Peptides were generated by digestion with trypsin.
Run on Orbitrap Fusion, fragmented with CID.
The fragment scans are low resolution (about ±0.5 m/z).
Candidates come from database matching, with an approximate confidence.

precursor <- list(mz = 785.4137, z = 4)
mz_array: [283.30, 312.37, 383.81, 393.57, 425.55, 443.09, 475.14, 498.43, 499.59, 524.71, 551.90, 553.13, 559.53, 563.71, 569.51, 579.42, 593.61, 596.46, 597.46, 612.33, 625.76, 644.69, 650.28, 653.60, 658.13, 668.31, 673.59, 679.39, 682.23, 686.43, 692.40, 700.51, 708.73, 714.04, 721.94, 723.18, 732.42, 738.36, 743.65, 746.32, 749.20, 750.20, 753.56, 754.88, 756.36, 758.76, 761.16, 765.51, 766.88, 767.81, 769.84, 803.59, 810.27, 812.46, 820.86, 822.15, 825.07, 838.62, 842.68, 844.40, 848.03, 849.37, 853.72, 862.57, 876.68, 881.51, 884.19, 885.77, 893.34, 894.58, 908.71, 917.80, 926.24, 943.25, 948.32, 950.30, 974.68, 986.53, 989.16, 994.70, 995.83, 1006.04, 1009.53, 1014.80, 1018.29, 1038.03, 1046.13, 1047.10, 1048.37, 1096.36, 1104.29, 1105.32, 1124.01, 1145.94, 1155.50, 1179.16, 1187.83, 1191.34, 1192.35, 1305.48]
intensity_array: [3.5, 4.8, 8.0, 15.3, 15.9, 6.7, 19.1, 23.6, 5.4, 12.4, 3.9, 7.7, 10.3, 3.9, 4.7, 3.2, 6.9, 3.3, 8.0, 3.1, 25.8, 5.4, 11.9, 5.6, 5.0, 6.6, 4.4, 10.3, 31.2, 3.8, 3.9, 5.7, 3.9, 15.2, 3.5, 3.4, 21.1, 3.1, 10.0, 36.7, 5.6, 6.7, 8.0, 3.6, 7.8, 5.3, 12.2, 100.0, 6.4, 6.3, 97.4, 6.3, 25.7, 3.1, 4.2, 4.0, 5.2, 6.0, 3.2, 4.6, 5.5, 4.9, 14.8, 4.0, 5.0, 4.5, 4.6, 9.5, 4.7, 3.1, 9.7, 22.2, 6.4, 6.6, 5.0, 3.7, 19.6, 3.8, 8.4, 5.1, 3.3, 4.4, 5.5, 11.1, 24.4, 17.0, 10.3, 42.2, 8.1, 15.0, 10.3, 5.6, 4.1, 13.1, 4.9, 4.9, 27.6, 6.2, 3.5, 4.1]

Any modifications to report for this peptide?
Yes. Reportable: a TMT 6/10/11-plex tag on the N-terminus, oxidation on M1 and a TMT 6/10/11-plex tag on K2.

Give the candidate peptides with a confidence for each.
[TMT6plex]-M[Oxidation]K[TMT6plex]DVPGFLQQSQNSGPGQPAVWHR
Confidence in the match: 99%

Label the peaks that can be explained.
312.37: y2 | 498.43: y3 | 597.46: y4 | 668.31: y5 | 765.51: y6 | 761.16: y14²⁺ | 825.07: y15²⁺ | 1096.36: y20²⁺ | 1145.94: y21²⁺ | 425.55: b3²⁺ | 475.14: b4²⁺ | 625.76: b7²⁺ | 682.23: b8²⁺ | 746.32: b9²⁺ | 810.27: b10²⁺ | 853.72: b11²⁺ | 917.80: b12²⁺ | 974.68: b13²⁺ | 1018.29: b14²⁺ | 1187.83: b18²⁺ | 989.16: b23³⁺ | 908.71: b12-H2O²⁺ | 499.59: y3 iso1

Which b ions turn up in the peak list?
b3, b4, b7, b8, b9, b10, b11, b12, b13, b14, b18 and b23.

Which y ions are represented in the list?
y2, y3, y4, y5, y6, y14, y15, y20 and y21.